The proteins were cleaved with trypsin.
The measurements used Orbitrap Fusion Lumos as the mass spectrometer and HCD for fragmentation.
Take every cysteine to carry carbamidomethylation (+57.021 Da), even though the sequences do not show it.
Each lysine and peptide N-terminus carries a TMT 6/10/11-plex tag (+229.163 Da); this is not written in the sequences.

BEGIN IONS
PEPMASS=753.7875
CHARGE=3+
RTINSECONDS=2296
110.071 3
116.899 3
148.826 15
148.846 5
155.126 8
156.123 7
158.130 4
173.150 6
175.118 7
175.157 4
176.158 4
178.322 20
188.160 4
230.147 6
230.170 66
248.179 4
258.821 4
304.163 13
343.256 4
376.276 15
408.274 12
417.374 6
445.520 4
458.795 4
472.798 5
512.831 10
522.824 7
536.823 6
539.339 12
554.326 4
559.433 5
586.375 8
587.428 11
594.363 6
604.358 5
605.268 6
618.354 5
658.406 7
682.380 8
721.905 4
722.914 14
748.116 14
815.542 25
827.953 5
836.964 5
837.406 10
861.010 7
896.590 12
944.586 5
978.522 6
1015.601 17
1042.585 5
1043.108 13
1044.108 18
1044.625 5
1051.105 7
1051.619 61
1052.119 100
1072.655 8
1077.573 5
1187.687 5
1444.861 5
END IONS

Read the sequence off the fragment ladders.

The precursor is at m/z 753.7875, its charge is 3+, and its neutral mass is 2258.341 Da.

y fragments, read from the C-terminus, starting with one water and one proton (19.018):
y1 376.276: +357.258 = K(+229.16)
y2 539.339: +163.063 = Y
y3 896.590: +357.251 = K(+229.16)
Mass difference, last y ion to MH+: 1362.76 = a stretch of undetermined residues

Take a proton (1.007) as the start and read the b series from the N-terminus:
b1 587.428: +586.421 = K(+229.16) with the terminal +229.16
b3 815.542: +228.114 = a gap that could be D + L/I, or E + V
b4 944.586: +129.044 = E
b5 1072.655: +128.069 = Q

The complement of y 896.590 lies 291.11 from b 1072.655: a gap that could be Q + Y

These steps get as far as K[gap 228.114]EQ[gap 291.11]KYK, leaving the gaps open.

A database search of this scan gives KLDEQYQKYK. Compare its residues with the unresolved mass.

LD weighs 228.111, for the gap of 228.114.
YQ weighs 291.122, for the gap of 291.11.
Peptide mass: 2258.345 Da (calculated).

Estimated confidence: 99%
Interpreted peaks:
- 230.170: whole tag
- 376.276: y1
- 408.274: b3++
- 472.798: b4++
- 512.831: y4++
- 536.823: b5++
- 539.339: y2
- 559.433: a1
- 587.428: b1
- 594.363: y5++
- 618.354: b6++
- 658.406: y6++
- 682.380: b7++
- 722.914: y7++
- 748.116: p-NH3+++
- 815.542: b3
- 827.953: y9-H2O++
- 836.964: y9++
- 861.010: b8++
- 896.590: y3
- 944.586: b4
- 1072.655: b5